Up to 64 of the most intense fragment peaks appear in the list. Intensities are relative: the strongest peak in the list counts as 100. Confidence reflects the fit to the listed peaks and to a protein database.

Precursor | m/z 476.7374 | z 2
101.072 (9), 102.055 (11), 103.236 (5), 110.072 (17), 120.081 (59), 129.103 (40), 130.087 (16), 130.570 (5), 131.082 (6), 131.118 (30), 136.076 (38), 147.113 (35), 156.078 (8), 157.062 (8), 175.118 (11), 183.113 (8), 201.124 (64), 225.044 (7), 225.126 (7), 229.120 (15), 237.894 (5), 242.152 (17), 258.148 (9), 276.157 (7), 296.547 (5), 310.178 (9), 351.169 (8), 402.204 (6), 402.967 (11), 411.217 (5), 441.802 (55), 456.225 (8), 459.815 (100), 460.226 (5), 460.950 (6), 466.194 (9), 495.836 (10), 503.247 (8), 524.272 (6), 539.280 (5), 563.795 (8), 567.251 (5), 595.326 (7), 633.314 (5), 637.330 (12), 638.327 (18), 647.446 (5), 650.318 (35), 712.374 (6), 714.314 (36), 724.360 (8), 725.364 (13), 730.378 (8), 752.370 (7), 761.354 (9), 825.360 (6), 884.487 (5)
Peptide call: DLSPETYK
Conf.: high, 95%
Other candidates: none found
PTMs: none
Chemical formula: C42H65N9O16
Calculated monoisotopic mass: 951.4549 Da
Mass error: +5.6 ppm
Cleavages seen: 5 of 7
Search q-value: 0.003
Source protein: Mitofusin FZO1 (FZO1, P38297)
Taxon: Saccharomyces cerevisiae
Measured neutral mass: 951.460 Da
Assignments: 102.055 Imm-E; 129.103 y1-18; 130.087 y1-17; 136.076 Imm-Y; 147.113 y1; 201.124 a2; 229.120 b2; 310.178 y2; 411.217 y3; 637.330 y5; 724.360 y6

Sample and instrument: Sample from Saccharomyces cerevisiae. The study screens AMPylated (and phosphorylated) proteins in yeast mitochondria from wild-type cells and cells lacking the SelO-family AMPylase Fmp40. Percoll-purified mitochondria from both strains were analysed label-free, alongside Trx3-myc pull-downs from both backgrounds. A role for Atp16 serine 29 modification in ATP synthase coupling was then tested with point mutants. Experimental condition: material: mitochondria; genotype: fmp40 deletion; method: Orbitrap Exploris 480, DDA positive mode. Digested with trypsin. The data were collected using HCD fragmentation.